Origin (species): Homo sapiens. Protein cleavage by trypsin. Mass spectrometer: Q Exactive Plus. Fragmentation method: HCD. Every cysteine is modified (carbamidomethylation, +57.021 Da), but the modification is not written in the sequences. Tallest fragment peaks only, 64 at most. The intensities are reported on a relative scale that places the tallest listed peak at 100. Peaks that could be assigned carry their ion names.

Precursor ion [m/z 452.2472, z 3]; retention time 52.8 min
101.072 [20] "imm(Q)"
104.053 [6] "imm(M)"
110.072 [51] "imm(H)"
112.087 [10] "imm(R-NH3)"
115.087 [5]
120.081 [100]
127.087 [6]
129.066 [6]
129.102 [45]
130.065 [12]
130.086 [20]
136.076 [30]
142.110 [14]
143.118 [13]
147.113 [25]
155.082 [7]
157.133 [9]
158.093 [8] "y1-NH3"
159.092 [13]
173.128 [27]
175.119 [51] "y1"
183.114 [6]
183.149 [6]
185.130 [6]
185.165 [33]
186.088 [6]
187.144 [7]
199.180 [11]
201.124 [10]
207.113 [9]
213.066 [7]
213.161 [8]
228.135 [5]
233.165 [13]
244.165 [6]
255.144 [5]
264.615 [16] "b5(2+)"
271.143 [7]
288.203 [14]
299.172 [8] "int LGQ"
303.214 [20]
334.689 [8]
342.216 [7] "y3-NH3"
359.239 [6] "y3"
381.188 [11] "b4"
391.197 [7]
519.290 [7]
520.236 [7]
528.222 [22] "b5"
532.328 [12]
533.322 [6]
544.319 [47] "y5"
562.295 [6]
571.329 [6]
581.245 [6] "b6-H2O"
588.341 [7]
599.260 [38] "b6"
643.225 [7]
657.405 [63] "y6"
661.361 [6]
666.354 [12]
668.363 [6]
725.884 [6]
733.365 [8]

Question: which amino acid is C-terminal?
Arginine, R.

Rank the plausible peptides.
1) HSVGM[+15.9949]AVLGQLAR, firm

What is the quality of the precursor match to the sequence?
With a calculated m/z of 452.2468, the error comes to +0.8 ppm.

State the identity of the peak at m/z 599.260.
m/z 599.260 represents b6, namely the first 6 residues (HSVGMA), charge 1+.

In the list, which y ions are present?
y1, y3, y5 and y6.